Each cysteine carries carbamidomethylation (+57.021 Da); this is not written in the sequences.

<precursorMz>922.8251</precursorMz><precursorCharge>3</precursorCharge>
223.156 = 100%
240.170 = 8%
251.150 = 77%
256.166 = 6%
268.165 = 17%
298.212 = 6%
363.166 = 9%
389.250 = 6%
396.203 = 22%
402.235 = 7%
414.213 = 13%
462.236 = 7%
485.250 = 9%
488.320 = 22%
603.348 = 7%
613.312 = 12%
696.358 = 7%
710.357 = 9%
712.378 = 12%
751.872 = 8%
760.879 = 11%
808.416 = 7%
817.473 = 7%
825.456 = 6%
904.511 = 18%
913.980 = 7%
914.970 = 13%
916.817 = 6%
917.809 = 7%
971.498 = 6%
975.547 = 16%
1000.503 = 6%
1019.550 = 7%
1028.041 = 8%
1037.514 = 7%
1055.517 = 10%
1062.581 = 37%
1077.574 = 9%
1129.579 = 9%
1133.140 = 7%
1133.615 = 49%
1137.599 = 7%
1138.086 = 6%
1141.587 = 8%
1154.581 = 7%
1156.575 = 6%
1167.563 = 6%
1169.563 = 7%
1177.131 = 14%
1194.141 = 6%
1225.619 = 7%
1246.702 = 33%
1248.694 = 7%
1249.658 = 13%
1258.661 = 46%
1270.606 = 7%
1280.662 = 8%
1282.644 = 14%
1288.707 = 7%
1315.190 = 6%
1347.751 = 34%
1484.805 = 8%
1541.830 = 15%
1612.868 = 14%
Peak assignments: {"a(2)": 223.16, "b(2)": 251.15, "YAQ internal": 363.17, "y(3)": 389.25, "b(3)-18": 396.20, "b(3)": 414.21, "b(8)-17(2+)": 462.24, "b(4)": 485.25, "y(4)": 488.32, "y(5)": 603.35, "b(5)": 613.31, "b(13)(2+)": 710.36, "b(6)": 712.38, "b(14)-18(2+)": 751.87, "b(14)(2+)": 760.88, "b(15)-18(2+)": 808.42, "y(7)": 817.47, "b(7)": 825.46, "y(8)": 904.51, "y(18)(2+)": 913.98, "prec-18(3+)": 916.82, "y(19)(2+)": 971.50, "y(9)": 975.55, "y(20)(2+)": 1028.04, "b(9)-18": 1037.51, "b(9)": 1055.52, "y(10)": 1062.58, "y(21)(2+)": 1077.57, "y(11)": 1133.62, "b(10)": 1154.58, "y(23)(2+)": 1177.13, "b(11)": 1225.62, "y(12)": 1246.70, "y(24)-18(2+)": 1249.66, "y(24)(2+)": 1258.66, "b(12)": 1282.64, "y(25)(2+)": 1315.19, "y(13)": 1347.75, "y(14)": 1484.81, "y(15)": 1541.83, "y(16)": 1612.87}
Rank 1: HIYAQVIDDVAGHTLASASTLDVTLR
Reliability: fairly high, 90%
Molecular formula: C121H196N34O40
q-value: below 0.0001
Taxon: Frankia alni
Stretches of unproven order: T20-L21, T24-R26

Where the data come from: The material is from Frankia alni ACN14a. The sample: strain: ACN14a. The proteins underwent trypsin digestion. Spectra were acquired on Q Exactive.